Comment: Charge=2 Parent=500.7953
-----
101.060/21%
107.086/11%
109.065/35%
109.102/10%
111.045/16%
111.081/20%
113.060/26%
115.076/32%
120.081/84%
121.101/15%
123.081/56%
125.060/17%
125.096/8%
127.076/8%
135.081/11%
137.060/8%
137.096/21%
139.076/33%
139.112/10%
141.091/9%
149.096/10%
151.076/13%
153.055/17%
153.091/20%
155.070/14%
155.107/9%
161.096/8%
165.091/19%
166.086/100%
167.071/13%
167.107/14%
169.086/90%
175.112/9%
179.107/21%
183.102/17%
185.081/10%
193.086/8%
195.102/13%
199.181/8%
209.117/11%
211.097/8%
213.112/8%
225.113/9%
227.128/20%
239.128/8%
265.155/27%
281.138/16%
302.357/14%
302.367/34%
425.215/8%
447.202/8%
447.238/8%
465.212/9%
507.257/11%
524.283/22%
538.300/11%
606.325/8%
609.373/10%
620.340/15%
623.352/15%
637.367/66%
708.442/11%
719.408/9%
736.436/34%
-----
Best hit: LPGVGNVVVF - favoured
Matched peaks:
-----
101.060/21% "n/a"
107.086/11% "n/a"
109.065/35% "n/a"
109.102/10% "n/a"
111.045/16% "n/a"
111.081/20% "n/a"
113.060/26% "n/a"
115.076/32% "n/a"
120.081/84% "Imm-F"
121.101/15% "n/a"
123.081/56% "n/a"
125.060/17% "n/a"
125.096/8% "n/a"
127.076/8% "n/a"
135.081/11% "n/a"
137.060/8% "n/a"
137.096/21% "n/a"
139.076/33% "n/a"
139.112/10% "n/a"
141.091/9% "n/a"
149.096/10% "n/a"
151.076/13% "n/a"
153.055/17% "n/a"
153.091/20% "n/a"
155.070/14% "n/a"
155.107/9% "n/a"
161.096/8% "n/a"
165.091/19% "n/a"
166.086/100% "y_1"
167.071/13% "n/a"
167.107/14% "n/a"
169.086/90% "n/a"
175.112/9% "n/a"
179.107/21% "n/a"
183.102/17% "n/a"
185.081/10% "n/a"
193.086/8% "n/a"
195.102/13% "n/a"
199.181/8% "n/a"
209.117/11% "n/a"
211.097/8% "n/a"
213.112/8% "n/a"
225.113/9% "n/a"
227.128/20% "n/a"
239.128/8% "n/a"
265.155/27% "y_2"
281.138/16% "n/a"
302.357/14% "n/a"
302.367/34% "n/a"
425.215/8% "internal PGVGN"
447.202/8% "n/a"
447.238/8% "n/a"
465.212/9% "n/a"
507.257/11% "n/a"
524.283/22% "internal PGVGNV"
538.300/11% "b_6"
606.325/8% "n/a"
609.373/10% "a_7"
620.340/15% "b_7-17"
623.352/15% "n/a"
637.367/66% "b_7"
708.442/11% "a_8"
719.408/9% "b_8-17"
736.436/34% "b_8"
-----

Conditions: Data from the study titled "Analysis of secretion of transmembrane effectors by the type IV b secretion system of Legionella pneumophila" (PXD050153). Biological source: Legionella pneumophila. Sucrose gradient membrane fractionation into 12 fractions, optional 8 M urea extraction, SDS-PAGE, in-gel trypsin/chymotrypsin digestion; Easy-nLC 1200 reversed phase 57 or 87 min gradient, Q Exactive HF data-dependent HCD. Enzyme: trypsin. Fragmentation method: HCD.